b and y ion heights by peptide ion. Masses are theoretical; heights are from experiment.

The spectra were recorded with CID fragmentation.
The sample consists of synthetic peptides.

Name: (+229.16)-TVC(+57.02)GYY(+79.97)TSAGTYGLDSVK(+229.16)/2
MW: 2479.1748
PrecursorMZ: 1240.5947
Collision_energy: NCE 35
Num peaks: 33
376.276 320 y1
430.286 180 b2
475.344 70 y2
562.376 999 y3
590.317 160 b3
620.343 30 y10^2
647.338 90 b4
677.403 150 y4
714.383 40 y12^2
790.487 120 y5
810.402 260 b5
835.897 20 y13^2
847.509 400 y6
917.429 50 y14^2
945.940 50 y15^2
1010.572 340 y7
1053.431 240 b6
1075.489 150 y17^2
1111.620 230 y8
1154.479 190 b7
1168.641 569 y9
1312.548 140 b9
1326.710 210 y11
1369.570 120 b10
1427.758 230 y12
1470.617 30 b11
1633.681 80 b12
1670.788 130 y13
1690.702 60 b13
1803.786 140 b14
1833.851 40 y14
1890.872 130 y15
1918.813 669 b15

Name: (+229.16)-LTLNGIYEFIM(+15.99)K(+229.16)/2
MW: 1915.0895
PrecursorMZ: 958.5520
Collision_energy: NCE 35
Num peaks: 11
343.254 999 b1
376.276 500 y1
557.386 500 b3
671.429 500 b4
783.464 500 y4
841.534 999 b6
1075.570 999 y6
1133.640 999 b8
1359.718 500 y9
1393.793 500 b10
1573.850 500 y11

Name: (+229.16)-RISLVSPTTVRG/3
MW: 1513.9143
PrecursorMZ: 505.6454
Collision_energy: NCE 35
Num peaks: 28
193.639 38 b1^2
232.140 19 y2
293.697 170 b3^2
315.682 320 y6^2
331.209 113 y3
350.239 301 b4^2
359.198 94 y7^2
386.271 659 b1
399.774 415 b5^2
408.732 75 y8^2
432.257 301 y4
443.290 999 b6^2
465.274 113 y9^2
491.816 565 b7^2
499.355 584 b2
533.304 415 y5
542.340 264 b8^2
586.387 132 b3
592.864 509 b9^2
630.357 810 y6
642.398 301 b10^2
699.471 188 b4
717.389 603 y7
798.540 207 b5
816.457 132 y8
885.572 75 b6
929.541 38 y9
1016.573 38 y10

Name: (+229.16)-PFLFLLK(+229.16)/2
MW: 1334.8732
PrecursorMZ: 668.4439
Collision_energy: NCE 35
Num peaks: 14
327.223 30 b1
375.260 50 y4^2
376.276 999 y1
474.291 450 b2
489.360 869 y2
505.336 120 y6^2
587.375 929 b3
602.444 799 y3
734.444 559 b4
749.512 959 y4
847.528 889 b5
862.596 400 y5
960.612 609 b6
1009.665 210 y6

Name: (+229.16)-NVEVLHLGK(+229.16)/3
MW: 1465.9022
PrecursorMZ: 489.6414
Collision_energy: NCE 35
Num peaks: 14
342.224 340 y4^2
376.276 60 y1
398.766 40 y5^2
433.297 999 y2
443.282 10 b2
448.300 110 y6^2
461.271 819 b6^2
517.813 370 b7^2
546.381 799 y3
572.324 120 b3
671.393 230 b4
683.440 110 y4
784.477 699 b5
921.536 10 b6

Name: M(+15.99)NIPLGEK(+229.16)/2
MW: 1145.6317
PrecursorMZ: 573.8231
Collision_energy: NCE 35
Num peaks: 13
262.086 190 b2
375.170 490 b3
376.276 150 y1
386.742 50 y5^2
443.284 50 y6^2
505.318 30 y2
562.340 70 y3
585.307 20 b5
642.328 10 b6
675.424 10 y4
771.371 70 b7
772.477 999 y5
885.561 20 y6

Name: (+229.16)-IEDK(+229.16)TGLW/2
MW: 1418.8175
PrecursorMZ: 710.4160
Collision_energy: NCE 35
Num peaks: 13
343.254 140 b1
472.297 310 b2
523.318 160 b5^2
551.829 629 b6^2
587.324 999 b3
608.371 959 b7^2
833.508 889 y5
944.582 20 b4
948.535 210 y6
1045.629 10 b5
1077.578 260 y7
1102.651 20 b6
1215.735 20 b7

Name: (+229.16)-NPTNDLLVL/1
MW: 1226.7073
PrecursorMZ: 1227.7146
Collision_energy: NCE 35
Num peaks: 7
344.213 10 b1
542.314 20 b3
656.357 40 b4
771.383 450 b5
884.509 350 y8
997.552 789 b7
1096.620 999 b8

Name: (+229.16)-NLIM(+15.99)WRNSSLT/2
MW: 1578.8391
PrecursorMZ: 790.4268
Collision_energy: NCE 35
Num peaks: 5
457.297 250 b2
570.381 500 b3
674.356 250 b9^2
717.417 250 b4
730.898 999 b10^2

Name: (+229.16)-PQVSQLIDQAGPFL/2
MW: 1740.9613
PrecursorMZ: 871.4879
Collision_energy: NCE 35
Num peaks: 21
279.170 30 y2
376.223 290 y3
433.245 380 y4
455.282 50 b2
504.282 160 y5
554.350 140 b3
632.340 100 y6
641.382 110 b4
747.367 480 y7
769.441 150 b5
860.451 60 y8
882.525 130 b6
973.535 90 y9
995.609 859 b7
1101.594 20 y10
1110.636 190 b8
1188.626 80 y11
1238.694 400 b9
1287.694 20 y12
1309.731 999 b10
1366.753 739 b11

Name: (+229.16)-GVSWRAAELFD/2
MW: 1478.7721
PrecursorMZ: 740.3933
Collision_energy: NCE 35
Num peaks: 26
281.113 30 y2
287.192 40 b1
386.260 90 b2
394.197 20 y3
408.240 50 b5^2
411.211 40 y7^2
443.758 70 b6^2
473.292 90 b3
479.277 90 b7^2
504.251 60 y8^2
543.798 579 b8^2
594.277 110 y5
597.301 20 y10^2
600.340 609 b9^2
659.371 290 b4
665.314 50 y6
673.875 999 b10^2
815.473 40 b5
821.415 50 y7
886.510 40 b6
957.547 20 b7
1007.495 40 y8
1086.589 80 b8
1094.526 130 y9
1193.595 40 y10
1199.673 70 b9